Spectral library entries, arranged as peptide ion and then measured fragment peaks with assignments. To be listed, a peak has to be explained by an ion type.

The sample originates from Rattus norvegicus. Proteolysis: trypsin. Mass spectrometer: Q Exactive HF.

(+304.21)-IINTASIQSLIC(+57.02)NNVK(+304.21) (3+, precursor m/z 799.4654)
173.128 8 internal-SI-CO
198.087 15 internal-NT-H2O
201.123 8 internal-SI
216.098 7 internal-NT
242.150 6 internal-IQ
275.081 6 internal-C(+57.02)N
305.215 11 intact tag
311.172 14 internal-INT-H2O
329.182 8 internal-INT
389.124 6 internal-C(+57.02)NN
390.304 6 a1
418.299 44 b1
451.320 75 y1
531.383 22 b2
550.388 25 y2
645.426 22 b3
664.432 19 y3
728.462 15 b4-H2O
746.474 35 b4
761.448 7 y4-NH3
778.475 25 y4
817.510 60 b5
886.531 100 b6-H2O
904.542 85 b6
921.481 19 y5-NH3
938.504 50 y5
999.616 46 b7-H2O
1017.626 33 b7
1034.564 8 y6-NH3
1051.589 23 y6
1145.686 10 b8
1214.706 33 b9-H2O
1232.718 25 b9
1251.705 7 y8
1327.791 6 b10-H2O
Probability correct: 0.99

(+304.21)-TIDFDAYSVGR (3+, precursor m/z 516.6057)
120.081 78 F immonium
136.076 100 Y immonium
158.092 6 y1-NH3
175.119 13 y1
201.123 14 internal-ID-CO
215.114 9 y2-NH3
229.118 16 internal-ID
232.140 10 y2
235.108 13 internal-AY
251.101 5 internal-YS
263.103 15 internal-DF
305.214 14 intact tag
331.209 9 y3
406.262 28 b1
418.240 47 y4
519.346 22 b2
581.304 41 y5
634.373 78 b3
652.341 31 y6
767.368 20 y7
781.441 7 b4
896.468 27 b5
967.508 7 b6
Probability correct: 0.99